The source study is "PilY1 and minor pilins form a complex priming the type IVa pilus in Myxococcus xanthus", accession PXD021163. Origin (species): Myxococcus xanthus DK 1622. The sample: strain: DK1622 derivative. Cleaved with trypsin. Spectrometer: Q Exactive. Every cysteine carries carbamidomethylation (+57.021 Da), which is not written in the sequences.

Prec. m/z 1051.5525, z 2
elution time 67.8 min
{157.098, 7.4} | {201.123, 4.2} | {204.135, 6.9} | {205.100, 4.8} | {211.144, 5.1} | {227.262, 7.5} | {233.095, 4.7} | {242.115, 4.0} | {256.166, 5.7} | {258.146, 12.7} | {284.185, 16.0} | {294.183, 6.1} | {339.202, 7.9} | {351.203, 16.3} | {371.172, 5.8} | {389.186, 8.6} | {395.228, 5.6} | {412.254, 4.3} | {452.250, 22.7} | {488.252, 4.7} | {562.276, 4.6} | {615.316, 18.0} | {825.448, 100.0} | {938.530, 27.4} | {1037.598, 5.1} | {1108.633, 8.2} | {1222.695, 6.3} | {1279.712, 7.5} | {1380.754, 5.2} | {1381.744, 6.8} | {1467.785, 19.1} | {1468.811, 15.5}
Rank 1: VGVTMFSTGNAVLPLYTFGK, 0.99
Mods: none
Calculated monoisotopic mass: 2101.0918 Da
Intensity explained: 80%
From protein: Transporter (MXAN_3744, Q1D5Z7)
Residues: 231-250
Protein's organism: Myxococcus xanthus
Order not shown by the fragments: V1-G2, T4-M5, P14-L15, G19-K20
Matched peaks: y2 = 204.135; y3 = 351.203; y4 = 452.250; y5 = 615.316; y7 = 825.448; y8 = 938.530; y9 = 1037.598; y10 = 1108.633; y11 = 1222.695; y12 = 1279.712; y13 = 1380.754; y14 = 1467.785; b2 = 157.098; b3 = 256.166; b5 = 488.252; b4-H2O = 339.202; int VT = 201.123; int TM-CO = 205.100; int LP = 211.144; int TM = 233.095; int GVT = 258.146; int GVTM = 389.186